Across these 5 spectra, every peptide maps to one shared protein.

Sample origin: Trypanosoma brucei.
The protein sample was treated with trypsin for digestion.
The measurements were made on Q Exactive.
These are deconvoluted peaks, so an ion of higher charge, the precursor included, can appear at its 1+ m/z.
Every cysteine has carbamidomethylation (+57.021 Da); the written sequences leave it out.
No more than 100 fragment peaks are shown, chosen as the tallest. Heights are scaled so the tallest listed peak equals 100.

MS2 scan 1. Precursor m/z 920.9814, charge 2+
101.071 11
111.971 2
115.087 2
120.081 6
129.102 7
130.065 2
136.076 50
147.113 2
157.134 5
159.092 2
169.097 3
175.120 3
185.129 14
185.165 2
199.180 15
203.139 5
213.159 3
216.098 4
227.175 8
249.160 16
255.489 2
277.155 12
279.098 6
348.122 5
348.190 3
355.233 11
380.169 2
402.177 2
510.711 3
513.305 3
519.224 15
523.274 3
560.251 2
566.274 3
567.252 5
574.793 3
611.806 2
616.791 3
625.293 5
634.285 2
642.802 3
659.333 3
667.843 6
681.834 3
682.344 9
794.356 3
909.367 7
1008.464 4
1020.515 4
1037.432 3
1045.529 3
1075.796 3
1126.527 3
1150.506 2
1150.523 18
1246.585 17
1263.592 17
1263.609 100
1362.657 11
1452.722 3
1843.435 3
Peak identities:
y(2) +AL: 203.14
b(2) +IL: 227.18
b(3) +Q: 355.23
b(5) +SA: 513.31
b(9): 1020.52
b(10)++ +Q: 574.79
b(11) +D: 1263.61
b(12) +V: 1362.66
b(12)++: 681.83
y(2)-H2O: 185.13
y(9)-H2O: 1045.53
b(10)-NH3++: 566.27
b(11)-NH3: 1246.59
a(2): 199.18
QS internal: 216.10
YI-CO internal: 249.16
YI internal: 277.16
YIA internal: 348.19
QHN internal: 380.17
Imm-Q: 101.07
Imm-Y: 136.08
First choice: ILQSAQHNQQDVYIAL
ID confidence: 99%

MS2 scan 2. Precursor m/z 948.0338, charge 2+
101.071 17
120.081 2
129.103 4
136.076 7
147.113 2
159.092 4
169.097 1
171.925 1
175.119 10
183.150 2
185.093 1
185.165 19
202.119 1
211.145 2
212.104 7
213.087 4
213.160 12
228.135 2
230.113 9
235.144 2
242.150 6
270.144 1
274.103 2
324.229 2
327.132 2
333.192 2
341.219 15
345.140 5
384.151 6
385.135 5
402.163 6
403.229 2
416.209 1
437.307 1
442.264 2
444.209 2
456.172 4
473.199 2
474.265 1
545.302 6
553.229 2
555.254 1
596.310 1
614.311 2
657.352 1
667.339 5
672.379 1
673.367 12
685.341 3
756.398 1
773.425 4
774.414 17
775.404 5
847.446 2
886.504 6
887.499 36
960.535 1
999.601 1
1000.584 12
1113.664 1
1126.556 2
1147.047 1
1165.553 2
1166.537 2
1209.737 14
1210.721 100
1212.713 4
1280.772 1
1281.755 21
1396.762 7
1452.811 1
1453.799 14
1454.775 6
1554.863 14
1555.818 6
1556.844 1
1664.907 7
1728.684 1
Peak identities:
y(1) +R: 175.12
y(3) +LN[+0.9840]: 403.23
y(4) +A: 474.27
y(5) +A: 545.30
y(7) +GA: 673.37
y(8) +T: 774.41
y(9) +L: 887.50
y(10) +I: 1000.58
y(11) +L: 1113.66
y(12) +P: 1210.72
y(13) +A: 1281.76
y(14) +D: 1396.76
y(15) +G: 1453.80
y(16) +T: 1554.86
b(2) +VI: 213.16
b(3) +Q: 341.22
b(4) +T: 442.26
b(6) +GD: 614.31
b(7) +A: 685.34
y(8)-H2O: 756.40
y(17)-H2O: 1664.91
b(6)-H2O: 596.31
b(7)-H2O: 667.34
a(2): 185.17
AP internal: 169.10
PL-CO internal: 183.15
QT-CO internal: 202.12
PL internal: 211.15
QT-H2O internal: 212.10
QT internal: 230.11
IQ internal: 242.15
TGD internal: 274.10
PLI internal: 324.23
TGDA internal: 345.14
QTGD internal: 402.16
Imm-Q: 101.07
First choice: VIQTGDAPLILTGAAALN[+0.9840]R
ID confidence: 95%

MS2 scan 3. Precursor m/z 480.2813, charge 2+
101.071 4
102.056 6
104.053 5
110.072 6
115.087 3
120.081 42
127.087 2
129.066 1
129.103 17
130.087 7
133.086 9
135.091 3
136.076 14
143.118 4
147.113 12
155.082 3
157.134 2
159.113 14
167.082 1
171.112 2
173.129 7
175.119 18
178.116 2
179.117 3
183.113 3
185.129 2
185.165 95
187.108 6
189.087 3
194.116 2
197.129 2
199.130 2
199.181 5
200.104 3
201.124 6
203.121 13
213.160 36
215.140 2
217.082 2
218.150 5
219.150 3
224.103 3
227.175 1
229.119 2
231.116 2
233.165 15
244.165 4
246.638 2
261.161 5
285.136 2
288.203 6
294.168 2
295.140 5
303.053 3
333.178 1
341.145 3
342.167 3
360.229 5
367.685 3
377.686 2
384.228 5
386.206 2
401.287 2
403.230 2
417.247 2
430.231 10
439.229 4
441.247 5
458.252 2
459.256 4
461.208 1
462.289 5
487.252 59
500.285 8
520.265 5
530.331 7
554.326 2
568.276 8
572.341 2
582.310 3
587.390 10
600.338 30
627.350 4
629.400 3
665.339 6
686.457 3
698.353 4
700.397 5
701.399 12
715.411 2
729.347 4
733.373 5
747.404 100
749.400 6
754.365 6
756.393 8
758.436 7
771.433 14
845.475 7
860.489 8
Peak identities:
y(1) +K: 147.11
y(2) +A: 218.15
y(3) +S[+27.9949]: 333.18
y(4) +P: 430.23
y(5) +G: 487.25
y(6) +L: 600.34
y(7) +F: 747.40
y(8) +I: 860.49
b(2) +VI: 213.16
b(3) +F: 360.23
b(5) +LG: 530.33
y(1)-H2O: 129.10
y(1)-NH3: 130.09
y(2)-NH3: 201.12
a(2): 185.17
GP-CO internal: 127.09
LG-CO internal: 143.12
GP internal: 155.08
LG internal: 171.11
IF-CO internal: 233.17
IF internal: 261.16
GPS[+27.9949]A internal: 341.15
Imm-F: 120.08
First choice: VIFLGPS[+27.9949]AK
ID confidence: 90%

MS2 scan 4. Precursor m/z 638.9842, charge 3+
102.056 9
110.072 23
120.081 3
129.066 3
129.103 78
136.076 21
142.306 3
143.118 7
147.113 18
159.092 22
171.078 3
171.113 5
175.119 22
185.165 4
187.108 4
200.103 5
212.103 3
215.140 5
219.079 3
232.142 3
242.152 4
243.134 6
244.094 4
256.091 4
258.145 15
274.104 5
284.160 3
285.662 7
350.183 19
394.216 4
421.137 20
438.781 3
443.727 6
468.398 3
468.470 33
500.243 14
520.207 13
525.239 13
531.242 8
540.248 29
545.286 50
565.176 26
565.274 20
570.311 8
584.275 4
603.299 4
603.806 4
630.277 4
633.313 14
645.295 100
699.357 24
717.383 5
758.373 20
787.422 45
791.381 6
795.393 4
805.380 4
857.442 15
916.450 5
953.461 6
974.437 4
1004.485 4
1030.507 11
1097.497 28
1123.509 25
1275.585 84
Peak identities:
y(1) +R: 175.12
y(4) +PCL: 545.29
y(7) +GGK: 787.42
y(7)++: 394.22
y(9) +NE: 1030.51
b(4): 570.31
b(4)++: 285.66
b(5) +E: 699.36
b(5)++: 350.18
b(7)++ +WN: 500.24
b(9)-H2O++: 584.28
precursor-NH3+++: 633.31
EGG internal: 244.09
Imm-E: 102.06
Imm-H: 110.07
Imm-Y: 136.08
Imm-W: 159.09
First choice: RIYHEWNEGGKPCLR
ID confidence: 99%

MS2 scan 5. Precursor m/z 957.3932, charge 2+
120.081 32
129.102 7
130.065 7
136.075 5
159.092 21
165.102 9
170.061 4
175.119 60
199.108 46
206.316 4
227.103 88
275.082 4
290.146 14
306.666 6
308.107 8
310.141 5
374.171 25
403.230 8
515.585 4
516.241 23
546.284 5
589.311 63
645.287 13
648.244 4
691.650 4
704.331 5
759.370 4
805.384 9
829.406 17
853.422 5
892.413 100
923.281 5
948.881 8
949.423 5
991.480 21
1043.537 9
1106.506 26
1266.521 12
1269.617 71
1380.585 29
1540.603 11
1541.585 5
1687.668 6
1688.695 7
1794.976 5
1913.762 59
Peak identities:
y(1) +R: 175.12
y(2) +D: 290.15
y(3) +L: 403.23
y(4) +W: 589.31
y(5) +D: 704.33
y(6) +T: 805.38
y(7) +S: 892.41
y(8) +V: 991.48
y(9) +D: 1106.51
y(11) +NC: 1380.59
y(12) +C: 1540.60
y(13) +F: 1687.67
b(2) +PE: 227.10
b(3) +F: 374.17
b(5) +CN: 648.24
a(2): 199.11
precursor-NH3++: 948.88
CN internal: 275.08
FC internal: 308.11
Imm-F: 120.08
Imm-W: 159.09
First choice: PEFCNCDVSTDWLDR
ID confidence: 99%

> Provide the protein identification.
Acetyl-CoA carboxylase, putative (Tb08.10K10.720, Q57YR7).